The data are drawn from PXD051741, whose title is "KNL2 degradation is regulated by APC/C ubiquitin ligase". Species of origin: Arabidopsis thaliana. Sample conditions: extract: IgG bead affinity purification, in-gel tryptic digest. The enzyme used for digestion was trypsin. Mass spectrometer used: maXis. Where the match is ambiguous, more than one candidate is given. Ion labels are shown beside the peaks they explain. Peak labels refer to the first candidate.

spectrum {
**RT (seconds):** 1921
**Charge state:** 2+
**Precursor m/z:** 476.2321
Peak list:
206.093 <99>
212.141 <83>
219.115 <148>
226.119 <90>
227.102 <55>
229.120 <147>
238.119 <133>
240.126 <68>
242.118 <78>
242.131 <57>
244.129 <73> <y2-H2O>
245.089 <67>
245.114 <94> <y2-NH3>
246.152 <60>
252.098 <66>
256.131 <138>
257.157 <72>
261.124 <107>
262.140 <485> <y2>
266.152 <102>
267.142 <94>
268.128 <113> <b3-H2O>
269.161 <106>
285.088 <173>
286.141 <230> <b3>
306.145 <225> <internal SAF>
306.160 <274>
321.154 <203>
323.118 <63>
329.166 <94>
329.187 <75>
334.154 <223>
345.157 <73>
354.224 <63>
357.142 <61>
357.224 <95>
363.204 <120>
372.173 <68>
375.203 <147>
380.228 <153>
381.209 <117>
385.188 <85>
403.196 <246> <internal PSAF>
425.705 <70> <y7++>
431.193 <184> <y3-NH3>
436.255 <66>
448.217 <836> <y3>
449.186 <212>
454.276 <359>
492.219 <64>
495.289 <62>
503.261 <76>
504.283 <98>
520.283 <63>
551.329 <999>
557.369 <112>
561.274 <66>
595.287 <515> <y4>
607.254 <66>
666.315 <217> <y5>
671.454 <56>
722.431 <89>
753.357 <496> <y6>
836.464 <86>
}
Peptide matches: {"TPSAFWDK": 0.99}
Modifications: none
Monoisotopic mass: 950.4498 Da
Explained intensity: 37%
Neutral mass: 950.450 Da
Residues the ladder does not order: D7-K8